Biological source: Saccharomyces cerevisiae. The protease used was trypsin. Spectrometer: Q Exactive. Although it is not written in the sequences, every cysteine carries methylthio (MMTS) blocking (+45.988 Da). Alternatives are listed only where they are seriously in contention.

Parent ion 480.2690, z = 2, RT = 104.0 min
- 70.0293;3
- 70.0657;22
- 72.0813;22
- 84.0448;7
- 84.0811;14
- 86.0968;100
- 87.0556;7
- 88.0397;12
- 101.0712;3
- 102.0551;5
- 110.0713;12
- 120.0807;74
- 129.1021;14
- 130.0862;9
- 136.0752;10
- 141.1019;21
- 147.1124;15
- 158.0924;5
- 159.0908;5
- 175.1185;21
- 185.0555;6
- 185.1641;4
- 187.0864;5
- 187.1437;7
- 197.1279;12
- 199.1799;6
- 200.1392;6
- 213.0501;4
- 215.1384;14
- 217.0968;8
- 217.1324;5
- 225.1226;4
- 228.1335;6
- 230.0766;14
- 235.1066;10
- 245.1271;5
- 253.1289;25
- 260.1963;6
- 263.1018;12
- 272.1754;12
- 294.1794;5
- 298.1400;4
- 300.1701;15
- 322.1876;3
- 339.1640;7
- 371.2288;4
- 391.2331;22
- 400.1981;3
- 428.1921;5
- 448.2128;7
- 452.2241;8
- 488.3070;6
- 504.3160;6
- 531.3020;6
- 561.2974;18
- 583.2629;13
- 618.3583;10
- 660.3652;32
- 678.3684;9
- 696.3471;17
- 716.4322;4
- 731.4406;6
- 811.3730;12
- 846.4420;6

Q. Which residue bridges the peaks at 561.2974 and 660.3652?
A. Here the gap is 99.0678, a match for valine (V) with its residue mass of 99.0684.

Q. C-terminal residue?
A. The residue is arginine (R).

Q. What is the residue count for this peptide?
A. 8 residues long.

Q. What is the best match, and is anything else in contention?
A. IWVLTGDR (high)

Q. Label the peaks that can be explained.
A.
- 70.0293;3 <?>
- 70.0657;22 <?>
- 72.0813;22 <Imm-V>
- 84.0448;7 <?>
- 84.0811;14 <?>
- 86.0968;100 <Imm-L/I>
- 87.0556;7 <?>
- 88.0397;12 <Imm-D>
- 101.0712;3 <?>
- 102.0551;5 <?>
- 110.0713;12 <?>
- 120.0807;74 <?>
- 129.1021;14 <?>
- 130.0862;9 <?>
- 136.0752;10 <?>
- 141.1019;21 <?>
- 147.1124;15 <?>
- 158.0924;5 <y1-NH3>
- 159.0908;5 <Imm-W>
- 175.1185;21 <y1>
- 185.0555;6 <?>
- 185.1641;4 <?>
- 187.0864;5 <?>
- 187.1437;7 <?>
- 197.1279;12 <?>
- 199.1799;6 <?>
- 200.1392;6 <?>
- 213.0501;4 <?>
- 215.1384;14 <?>
- 217.0968;8 <?>
- 217.1324;5 <?>
- 225.1226;4 <?>
- 228.1335;6 <?>
- 230.0766;14 <?>
- 235.1066;10 <?>
- 245.1271;5 <?>
- 253.1289;25 <?>
- 260.1963;6 <?>
- 263.1018;12 <?>
- 272.1754;12 <a2>
- 294.1794;5 <?>
- 298.1400;4 <?>
- 300.1701;15 <b2>
- 322.1876;3 <?>
- 339.1640;7 <?>
- 371.2288;4 <VLTG internal>
- 391.2331;22 <?>
- 400.1981;3 <?>
- 428.1921;5 <?>
- 448.2128;7 <y4>
- 452.2241;8 <?>
- 488.3070;6 <?>
- 504.3160;6 <?>
- 531.3020;6 <?>
- 561.2974;18 <y5>
- 583.2629;13 <?>
- 618.3583;10 <?>
- 660.3652;32 <y6>
- 678.3684;9 <?>
- 696.3471;17 <?>
- 716.4322;4 <?>
- 731.4406;6 <?>
- 811.3730;12 <?>
- 846.4420;6 <y7>
Further peaks fit a co-eluting peptide: FDLMNYR, 2+, precursor 479.73. Ions: b2 = 263.1018 | y3 = 452.2241 | y4 = 583.2629 | y5 = 696.3471 | y6 = 811.3730